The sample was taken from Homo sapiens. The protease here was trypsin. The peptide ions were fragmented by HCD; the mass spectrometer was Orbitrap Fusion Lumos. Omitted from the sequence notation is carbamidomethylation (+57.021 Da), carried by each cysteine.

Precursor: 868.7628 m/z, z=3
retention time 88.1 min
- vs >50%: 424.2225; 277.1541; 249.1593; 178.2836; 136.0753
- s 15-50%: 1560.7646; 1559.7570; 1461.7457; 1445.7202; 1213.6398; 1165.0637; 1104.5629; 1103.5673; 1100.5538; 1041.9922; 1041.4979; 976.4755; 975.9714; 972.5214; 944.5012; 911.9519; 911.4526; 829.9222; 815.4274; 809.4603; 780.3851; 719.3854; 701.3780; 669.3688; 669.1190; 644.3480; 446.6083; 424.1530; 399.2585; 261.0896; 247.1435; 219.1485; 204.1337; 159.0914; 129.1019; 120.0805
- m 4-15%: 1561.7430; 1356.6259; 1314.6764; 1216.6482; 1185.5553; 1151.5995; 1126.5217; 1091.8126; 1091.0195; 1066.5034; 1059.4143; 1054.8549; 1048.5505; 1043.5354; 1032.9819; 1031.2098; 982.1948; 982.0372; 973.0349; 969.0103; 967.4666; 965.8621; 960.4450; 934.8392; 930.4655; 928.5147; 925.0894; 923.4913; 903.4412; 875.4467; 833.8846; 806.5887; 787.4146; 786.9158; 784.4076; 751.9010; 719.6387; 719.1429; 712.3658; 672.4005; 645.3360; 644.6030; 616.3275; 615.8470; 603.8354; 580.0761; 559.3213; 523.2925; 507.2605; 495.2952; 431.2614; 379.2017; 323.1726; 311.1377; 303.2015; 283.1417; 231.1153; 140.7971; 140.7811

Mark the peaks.
120.0805 is imm. F, 129.1019 is y(1)-18, 136.0753 is imm. Y, 204.1337 is y(2), 249.1593 is a(2), 277.1541 is b(2), 303.2015 is y(3), 424.1530 is int. MEY, 424.2225 is b(3), 431.2614 is y(4), 495.2952 is a(4), 523.2925 is b(4), 559.3213 is y(5), 672.4005 is y(6), 780.3851 is y(14)^2+, 809.4603 is y(7), 829.9222 is y(15)^2+, 911.4526 is y(16)^2+, 911.9519 is y(16)^2+ 13C, 967.4666 is y(17)-17^2+, 972.5214 is y(8), 975.9714 is y(17)^2+, 976.4755 is y(17)^2+ 13C, 1032.9819 is y(18)-17^2+, 1041.4979 is y(18)^2+, 1041.9922 is y(18)^2+ 13C, 1091.0195 is y(19)^2+, 1103.5673 is y(9), 1104.5629 is y(9) 13C, 1216.6482 is y(10), 1445.7202 is y(13), 1559.7570 is y(14), 1560.7646 is y(14) 13C

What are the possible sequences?
LYFVMEYVNGGDLMYHIQQVGK, 99%